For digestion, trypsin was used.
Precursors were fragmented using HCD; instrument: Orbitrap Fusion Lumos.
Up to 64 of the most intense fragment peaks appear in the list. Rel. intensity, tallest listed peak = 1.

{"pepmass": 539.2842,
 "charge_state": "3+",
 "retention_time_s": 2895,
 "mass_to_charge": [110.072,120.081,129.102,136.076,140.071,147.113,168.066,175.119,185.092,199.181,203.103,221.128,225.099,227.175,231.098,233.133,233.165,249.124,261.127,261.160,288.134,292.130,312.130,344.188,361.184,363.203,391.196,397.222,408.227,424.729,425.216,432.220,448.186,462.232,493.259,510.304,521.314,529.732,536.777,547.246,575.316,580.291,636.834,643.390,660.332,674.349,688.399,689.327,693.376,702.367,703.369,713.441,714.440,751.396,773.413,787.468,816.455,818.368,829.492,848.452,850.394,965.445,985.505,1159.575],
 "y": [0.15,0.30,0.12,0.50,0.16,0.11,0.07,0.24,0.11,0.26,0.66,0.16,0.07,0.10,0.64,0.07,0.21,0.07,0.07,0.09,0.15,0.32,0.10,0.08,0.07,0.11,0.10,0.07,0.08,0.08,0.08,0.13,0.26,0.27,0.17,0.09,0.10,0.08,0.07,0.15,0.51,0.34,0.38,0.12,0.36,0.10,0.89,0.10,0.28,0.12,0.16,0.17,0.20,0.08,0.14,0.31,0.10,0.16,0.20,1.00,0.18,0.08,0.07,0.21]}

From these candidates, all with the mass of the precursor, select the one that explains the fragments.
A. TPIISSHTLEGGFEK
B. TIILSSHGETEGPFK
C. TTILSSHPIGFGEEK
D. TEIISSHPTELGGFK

Answer D: TEIISSHPTELGGFK.

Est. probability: 99%
Explained peaks: 147.113 is y1 | 408.227 is y4 | 521.314 is y5 | 261.160 is y5^2 | 751.396 is y7 | 848.452 is y8 | 424.729 is y8^2 | 985.505 is y9 | 493.259 is y9^2 | 536.777 is y10^2 | 1159.575 is y11 | 580.291 is y11^2 | 636.834 is y12^2 | 693.376 is y13^2 | 231.098 is b2 | 129.102 is y1-H2O | 391.196 is y4-NH3 | 203.103 is a2 | 312.130 is internal SSH | 425.216 is internal ISSH | 110.072 is imm. H | 120.081 is imm. F
Probable second peptide in the scan: AGYVLITADR, 2+, precursor 539.80. Ions: 175.119 is y1 | 292.130 is b3 | 361.184 is y3 | 462.232 is y4 | 575.316 is y5 | 688.399 is y6 | 787.468 is y7